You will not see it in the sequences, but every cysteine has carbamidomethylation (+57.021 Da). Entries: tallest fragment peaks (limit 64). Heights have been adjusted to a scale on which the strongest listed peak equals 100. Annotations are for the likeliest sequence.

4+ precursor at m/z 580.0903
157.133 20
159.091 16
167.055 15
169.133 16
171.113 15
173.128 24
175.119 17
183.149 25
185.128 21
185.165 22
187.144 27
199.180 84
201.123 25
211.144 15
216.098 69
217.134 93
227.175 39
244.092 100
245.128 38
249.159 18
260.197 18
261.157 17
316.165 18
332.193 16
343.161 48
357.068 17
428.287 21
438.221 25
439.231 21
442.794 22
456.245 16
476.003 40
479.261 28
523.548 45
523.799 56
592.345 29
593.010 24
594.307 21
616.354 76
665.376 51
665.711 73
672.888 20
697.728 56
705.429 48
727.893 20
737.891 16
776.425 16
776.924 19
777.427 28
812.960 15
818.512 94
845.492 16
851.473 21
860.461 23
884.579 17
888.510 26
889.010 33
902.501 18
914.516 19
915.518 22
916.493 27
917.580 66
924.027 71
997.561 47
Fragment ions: 260.197 is y2, 187.144 is y3^2, 888.510 is y17^2, 924.027 is y18^2, 616.354 is y18^3, 997.561 is y19^2, 665.376 is y19^3, 697.728 is y20^3, 523.548 is y20^4, 227.175 is b2, 915.518 is y18-NH3^2, 199.180 is a2, 216.098 is int(GGT), 316.165 is int(PFA), 523.799 is y20^4 iso1, 665.711 is y19^3 iso1, 889.010 is y17^2 iso1
Leading candidate: LLPFASFEGSVVRRGGTIGILK, probability 90%
Modifications: none | Formula: C107H177N29O28 | Calculated monoisotopic mass: 2316.3318 Da | Mass error: +0.1 ppm | Bonds covered: 6 of 21 | Protein match: Protein HGH1 homolog (CG6073, Q9VBG6) | Order taken from the database: S6-G19, L21-K22

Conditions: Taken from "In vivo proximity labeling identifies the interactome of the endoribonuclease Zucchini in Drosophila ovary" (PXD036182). Source species: Drosophila melanogaster. Conditions of this sample: material: ovary; genotype: transgenic Zucchini-TurboID; treatment: bait: Zucchini-TurboID; extract: streptavidin-enriched biotinylated peptides. Protein cleavage by trypsin. Fragmentation: HCD; instrument: Orbitrap Eclipse.